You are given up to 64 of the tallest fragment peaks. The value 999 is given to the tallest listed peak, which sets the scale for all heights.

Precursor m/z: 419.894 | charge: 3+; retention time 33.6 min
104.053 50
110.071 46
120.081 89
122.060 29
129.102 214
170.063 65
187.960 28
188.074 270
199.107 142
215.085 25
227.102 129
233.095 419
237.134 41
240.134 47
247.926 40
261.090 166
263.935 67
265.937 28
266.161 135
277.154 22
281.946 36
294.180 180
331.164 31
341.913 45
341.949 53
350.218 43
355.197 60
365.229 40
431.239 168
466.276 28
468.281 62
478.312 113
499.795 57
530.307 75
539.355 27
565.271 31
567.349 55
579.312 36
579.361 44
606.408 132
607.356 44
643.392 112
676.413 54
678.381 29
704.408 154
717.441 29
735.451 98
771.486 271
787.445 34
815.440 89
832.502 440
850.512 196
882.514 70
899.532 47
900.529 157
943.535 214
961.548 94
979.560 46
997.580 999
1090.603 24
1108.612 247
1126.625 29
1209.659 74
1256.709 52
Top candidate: MEPEKLVHKF (99%)
Elemental formula: C58H92N14O15S; Bond coverage: 8 of 9; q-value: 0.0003; Protein match: Neurabin-2 (PPP1R9B, Q96SB3); Species: Homo sapiens
Fragment annotation: imm. M (104.053), imm. H (110.071), imm. F (120.081), internal-EP-CO (199.107), internal-EP (227.102), a2 (233.095), internal-VH (237.134), b2 (261.090), internal-HK (266.161), y2-NH3 (277.154), y2 (294.180), internal-LVH (350.218), internal-PEK (355.197), internal-VHK (365.229), y3 (431.239), internal-PEKL (468.281), internal-KLVH (478.312), y4 (530.307), internal-PEKLV (567.349), y5 (643.392), internal-PEKLVH (704.408), y6 (771.486), y7-H2O (882.514), y7 (900.529), y8 (997.580), y9-H2O (1108.612), y9 (1126.625)

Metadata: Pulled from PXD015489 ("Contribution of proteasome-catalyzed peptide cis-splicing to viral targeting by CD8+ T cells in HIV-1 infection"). The sample is from Homo sapiens. Recorded for this sample: strain: C8166; material: T cell line cells; treatment: HIV-1 IIIB infection; extract: HLA class I-bound peptides (W6/32 immunoprecipitation). The samples were not digested with a protease. The experiment used Orbitrap Fusion Lumos as its mass spectrometer.